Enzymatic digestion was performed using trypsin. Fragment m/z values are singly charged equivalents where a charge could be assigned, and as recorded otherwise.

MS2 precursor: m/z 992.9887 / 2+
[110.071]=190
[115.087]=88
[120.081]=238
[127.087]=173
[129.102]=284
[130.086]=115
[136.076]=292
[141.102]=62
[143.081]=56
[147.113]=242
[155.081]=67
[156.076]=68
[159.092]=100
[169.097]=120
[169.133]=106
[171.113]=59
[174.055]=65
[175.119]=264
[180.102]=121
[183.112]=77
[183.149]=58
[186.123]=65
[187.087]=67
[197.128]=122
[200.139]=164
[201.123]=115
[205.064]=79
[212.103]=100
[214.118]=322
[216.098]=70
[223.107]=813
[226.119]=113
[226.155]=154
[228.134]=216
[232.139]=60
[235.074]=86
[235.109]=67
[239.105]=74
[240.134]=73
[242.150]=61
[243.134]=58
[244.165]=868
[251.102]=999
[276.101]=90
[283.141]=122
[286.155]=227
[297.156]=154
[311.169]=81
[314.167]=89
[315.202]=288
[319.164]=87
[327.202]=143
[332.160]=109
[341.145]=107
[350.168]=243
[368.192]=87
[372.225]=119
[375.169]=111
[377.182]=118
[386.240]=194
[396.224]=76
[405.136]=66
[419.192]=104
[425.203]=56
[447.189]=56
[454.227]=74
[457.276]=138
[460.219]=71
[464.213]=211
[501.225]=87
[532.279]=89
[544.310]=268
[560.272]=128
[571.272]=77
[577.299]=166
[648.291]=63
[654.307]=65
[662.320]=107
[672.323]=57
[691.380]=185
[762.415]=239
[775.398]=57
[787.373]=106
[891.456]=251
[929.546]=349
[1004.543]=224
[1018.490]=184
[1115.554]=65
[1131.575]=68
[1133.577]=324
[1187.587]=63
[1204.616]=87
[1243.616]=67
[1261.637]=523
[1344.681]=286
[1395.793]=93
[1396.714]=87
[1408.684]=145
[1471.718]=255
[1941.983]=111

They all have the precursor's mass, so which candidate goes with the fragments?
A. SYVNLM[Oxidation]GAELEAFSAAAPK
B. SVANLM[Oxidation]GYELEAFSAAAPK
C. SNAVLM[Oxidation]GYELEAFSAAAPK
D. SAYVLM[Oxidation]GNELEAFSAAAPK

The answer is A.

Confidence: confident
Assignments:
115.087 AA-CO internal
120.081 F immonium
129.102 y1-H2O
130.086 y1-NH3
136.076 Y immonium
141.102 AP-CO internal
143.081 AA internal
147.113 y1
169.097 AP internal
186.123 VN-CO internal
200.139 NL-CO internal
205.064 M[Oxidation]G internal
214.118 VN internal
223.107 a2
226.155 y2-H2O
228.134 NL internal
235.109 FS internal
240.134 AAP internal
243.134 EL internal
244.165 y2
251.102 b2
276.101 M[Oxidation]GA internal
311.169 AAAP internal
315.202 y3
327.202 VNL internal
332.160 b3-H2O
350.168 b3
375.169 NLM[Oxidation] internal
377.182 YVN internal
386.240 y4
447.189 b4-NH3
457.276 y5
464.213 b4
544.310 y6
560.272 b5-NH3
577.299 b5
691.380 y7
762.415 y8
891.456 y9
1004.543 y10
1115.554 y11-H2O
1133.577 y11
1187.587 y12-NH3
1204.616 y12
1243.616 y13-H2O
1261.637 y13
1344.681 y14-CH4SO
1408.684 y14